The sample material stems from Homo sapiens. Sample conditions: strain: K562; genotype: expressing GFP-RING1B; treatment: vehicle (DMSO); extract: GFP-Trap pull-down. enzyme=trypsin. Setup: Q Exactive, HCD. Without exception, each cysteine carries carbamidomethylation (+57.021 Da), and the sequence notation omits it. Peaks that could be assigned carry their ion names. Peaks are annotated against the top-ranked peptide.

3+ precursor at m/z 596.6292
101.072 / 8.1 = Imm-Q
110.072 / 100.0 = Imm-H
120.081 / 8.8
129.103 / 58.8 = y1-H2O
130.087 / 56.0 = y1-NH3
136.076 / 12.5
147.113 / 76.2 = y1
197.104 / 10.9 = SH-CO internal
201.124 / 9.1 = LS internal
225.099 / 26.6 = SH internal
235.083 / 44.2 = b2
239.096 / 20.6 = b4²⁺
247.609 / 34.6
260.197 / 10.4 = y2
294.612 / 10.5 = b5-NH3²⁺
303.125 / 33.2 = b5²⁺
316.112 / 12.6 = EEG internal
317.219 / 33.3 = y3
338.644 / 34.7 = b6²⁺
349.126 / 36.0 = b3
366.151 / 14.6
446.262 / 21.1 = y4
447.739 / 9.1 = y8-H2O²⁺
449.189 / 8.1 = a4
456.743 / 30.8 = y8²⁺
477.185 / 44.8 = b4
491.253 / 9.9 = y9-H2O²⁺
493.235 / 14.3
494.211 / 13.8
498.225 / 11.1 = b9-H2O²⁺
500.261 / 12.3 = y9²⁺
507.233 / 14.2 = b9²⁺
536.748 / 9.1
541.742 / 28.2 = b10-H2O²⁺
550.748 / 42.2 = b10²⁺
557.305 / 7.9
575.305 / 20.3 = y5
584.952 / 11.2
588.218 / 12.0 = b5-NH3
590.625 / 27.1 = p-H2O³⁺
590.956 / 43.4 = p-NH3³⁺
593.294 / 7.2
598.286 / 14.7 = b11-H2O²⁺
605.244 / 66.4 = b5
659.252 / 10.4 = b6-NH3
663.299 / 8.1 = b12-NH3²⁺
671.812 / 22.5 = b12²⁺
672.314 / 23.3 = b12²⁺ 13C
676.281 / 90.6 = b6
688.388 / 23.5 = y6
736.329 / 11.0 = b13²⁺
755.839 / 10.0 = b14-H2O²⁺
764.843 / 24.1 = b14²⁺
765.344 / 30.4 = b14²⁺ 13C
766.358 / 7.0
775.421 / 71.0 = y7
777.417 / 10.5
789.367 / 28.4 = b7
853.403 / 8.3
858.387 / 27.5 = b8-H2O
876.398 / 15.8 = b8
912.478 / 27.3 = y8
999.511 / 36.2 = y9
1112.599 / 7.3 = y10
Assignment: HN(-nh3)NQQALSHSIEEGLK 0.45; else HNNQQ(-nh3)ALSHSIEEGLK 0.20
Precursor neutral mass: 1786.866 Da